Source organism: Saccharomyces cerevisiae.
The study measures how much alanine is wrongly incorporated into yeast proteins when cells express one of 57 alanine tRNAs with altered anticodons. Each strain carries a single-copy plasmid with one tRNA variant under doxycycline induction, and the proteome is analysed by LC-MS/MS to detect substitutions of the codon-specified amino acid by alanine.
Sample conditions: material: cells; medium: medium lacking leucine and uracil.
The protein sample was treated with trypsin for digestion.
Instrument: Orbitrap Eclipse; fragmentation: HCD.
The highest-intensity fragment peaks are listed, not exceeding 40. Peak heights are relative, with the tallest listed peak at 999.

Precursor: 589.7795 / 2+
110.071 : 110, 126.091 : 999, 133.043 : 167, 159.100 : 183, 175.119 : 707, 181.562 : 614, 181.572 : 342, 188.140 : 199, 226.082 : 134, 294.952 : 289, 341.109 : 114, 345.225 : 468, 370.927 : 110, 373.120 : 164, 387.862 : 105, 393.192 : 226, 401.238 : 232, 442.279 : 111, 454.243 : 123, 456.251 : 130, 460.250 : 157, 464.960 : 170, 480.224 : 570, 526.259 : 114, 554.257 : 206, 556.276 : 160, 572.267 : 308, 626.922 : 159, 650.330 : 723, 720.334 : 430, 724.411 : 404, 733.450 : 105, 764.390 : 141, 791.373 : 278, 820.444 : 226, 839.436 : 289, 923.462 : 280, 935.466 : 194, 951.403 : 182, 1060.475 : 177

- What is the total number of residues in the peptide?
  It contains 9 residues.

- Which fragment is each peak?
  [(175.12, "y1"), (393.19, "y3"), (480.22, "y4"), (650.33, "y5"), (820.44, "y6"), (935.47, "y7"), (226.08, "b2-H2O"), (341.11, "b3-H2O"), (126.09, "imm(K(ac)-NH3)")]

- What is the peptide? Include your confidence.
  ENDK[+42.0106]K[+42.0106]SSMR
Probability correct: 90%